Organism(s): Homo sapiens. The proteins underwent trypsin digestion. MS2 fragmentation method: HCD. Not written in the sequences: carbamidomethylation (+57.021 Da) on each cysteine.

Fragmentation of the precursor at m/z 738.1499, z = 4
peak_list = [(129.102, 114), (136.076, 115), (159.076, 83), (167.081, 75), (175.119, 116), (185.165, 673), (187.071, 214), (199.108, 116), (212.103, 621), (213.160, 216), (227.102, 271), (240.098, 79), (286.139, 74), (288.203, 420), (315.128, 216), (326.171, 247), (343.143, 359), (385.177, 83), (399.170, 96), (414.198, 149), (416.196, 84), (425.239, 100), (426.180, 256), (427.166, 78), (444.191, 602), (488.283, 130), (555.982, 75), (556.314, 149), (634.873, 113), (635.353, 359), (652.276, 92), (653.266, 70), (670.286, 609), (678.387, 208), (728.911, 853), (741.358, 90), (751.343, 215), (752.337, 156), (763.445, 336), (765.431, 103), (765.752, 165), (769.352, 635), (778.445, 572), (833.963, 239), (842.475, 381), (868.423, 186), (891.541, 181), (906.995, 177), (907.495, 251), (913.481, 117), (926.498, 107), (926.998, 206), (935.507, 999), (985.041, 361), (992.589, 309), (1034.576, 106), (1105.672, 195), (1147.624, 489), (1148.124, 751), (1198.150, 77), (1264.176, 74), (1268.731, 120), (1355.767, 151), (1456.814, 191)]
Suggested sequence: LVPNMTPEVVGEQVTSYLTKKFAELR
Match confidence: high, 99%
Modified residues: none | Precursor mass error: +0.8 ppm | Bond coverage: 20 of 25 | Protein's organism: Homo sapiens | Measured neutral mass: 2948.570 Da | Order not shown by the fragments: L1-V2, P3-M5, P7-E8, A23-E24
Interpreted peaks: 175.12 [y1 +R]; 288.20 [y2 +L]; 488.28 [y4 +AE]; 635.35 [y5 +F]; 763.45 [y6 +K]; 891.54 [y7 +K]; 992.59 [y8 +T]; 1105.67 [y9 +L]; 1268.73 [y10 +Y]; 634.87 [y10++]; 1355.77 [y11 +S]; 678.39 [y11++]; 1456.81 [y12 +T]; 728.91 [y12++]; 778.45 [y13++ +V]; 842.48 [y14++ +Q]; 907.00 [y15++ +E]; 935.51 [y16++ +G]; 985.04 [y17++ +V]; 1034.58 [y18++ +V]; 1147.62 [y20++ +PE]; 1198.15 [y21++ +T]; 213.16 [b2 +LV]; 833.96 [y14-NH3++]; 926.50 [y16-H2O++]; 927.00 [y16-NH3++]; 185.17 [a2]; 159.08 [int(GE-CO)]; 187.07 [int(GE)]; 199.11 [int(TP)]; 212.10 [int(PN)]; 227.10 [int(PE)]; 286.14 [int(VGE)]; 315.13 [int(GEQ)]; 326.17 [int(PEV)]; 343.14 [int(PNM)]; 414.20 [int(VGEQ)]; 425.24 [int(PEVV)]; 444.19 [int(PNMT)]; 670.29 [int(PNMTPE)]; 136.08 [Y immonium]; 907.50 [y15++ 13C]; 1148.12 [y20++ 13C]